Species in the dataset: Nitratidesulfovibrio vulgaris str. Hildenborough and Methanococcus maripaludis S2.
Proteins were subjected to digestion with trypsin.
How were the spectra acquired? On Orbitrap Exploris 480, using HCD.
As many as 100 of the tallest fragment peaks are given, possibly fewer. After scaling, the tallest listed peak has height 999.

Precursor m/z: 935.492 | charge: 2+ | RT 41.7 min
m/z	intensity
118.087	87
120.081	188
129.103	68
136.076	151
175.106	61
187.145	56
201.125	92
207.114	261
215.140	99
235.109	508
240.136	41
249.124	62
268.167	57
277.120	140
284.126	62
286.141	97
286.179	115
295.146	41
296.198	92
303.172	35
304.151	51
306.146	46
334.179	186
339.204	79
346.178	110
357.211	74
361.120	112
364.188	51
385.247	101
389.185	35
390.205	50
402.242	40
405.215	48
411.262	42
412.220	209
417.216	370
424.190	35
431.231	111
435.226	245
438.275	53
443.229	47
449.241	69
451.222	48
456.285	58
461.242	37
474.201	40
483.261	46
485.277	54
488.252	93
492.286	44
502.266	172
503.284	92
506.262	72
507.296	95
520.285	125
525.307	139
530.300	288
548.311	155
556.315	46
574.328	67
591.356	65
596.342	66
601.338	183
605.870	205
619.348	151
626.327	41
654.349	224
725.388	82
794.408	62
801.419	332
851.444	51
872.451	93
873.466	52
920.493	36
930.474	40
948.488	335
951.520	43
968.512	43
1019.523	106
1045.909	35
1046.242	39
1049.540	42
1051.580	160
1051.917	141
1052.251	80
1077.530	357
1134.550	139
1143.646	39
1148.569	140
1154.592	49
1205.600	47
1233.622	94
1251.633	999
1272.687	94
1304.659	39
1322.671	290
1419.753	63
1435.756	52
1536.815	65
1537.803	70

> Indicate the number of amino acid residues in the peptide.
A total of 17 residues.

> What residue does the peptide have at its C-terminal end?
V, valine.

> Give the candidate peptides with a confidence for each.
AYVTLAPGEKIEFFEGV (near certain)

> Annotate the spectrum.
118.087	y1
120.081	immonium F
136.076	immonium Y
175.106	y2
187.145	TL-CO internal
201.125	VT internal
207.114	a2
215.140	TL internal
235.109	b2
249.124	EF-CO internal
268.167	TLA-H2O internal
277.120	EF internal
284.126	PGE internal
286.141	y3-H2O
286.179	TLA internal
295.146	FF internal
304.151	y3
334.179	b3
339.204	LAPG internal
346.178	YVT-H2O internal
364.188	YVT internal
385.247	VTLA internal
390.205	IEF internal
412.220	PGEK internal
417.216	b4-H2O
424.190	EFF internal
435.226	b4
451.222	y4
525.307	PGEKI internal
530.300	b5-H2O
548.311	b5
591.356	a6
601.338	b6-H2O
619.348	b6
626.327	y11++
654.349	PGEKIE internal
968.512	y8
1143.646	b11
1154.592	y10
1233.622	y11-H2O
1251.633	y11
1272.687	b12
1304.659	y12-H2O
1322.671	y12
1419.753	b13
1435.756	y13
1536.815	y14

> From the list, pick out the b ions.
b2, b3, b4, b5, b6, b11, b12 and b13.

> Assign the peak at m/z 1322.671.
m/z 1322.671 is assigned as y12, that is, the last 12 residues (APGEKIEFFEGV), charge 1+.

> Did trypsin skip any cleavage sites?
1, located after K10.

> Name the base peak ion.
m/z 1251.633 is y11: the last 11 residues (PGEKIEFFEGV), charge 1+.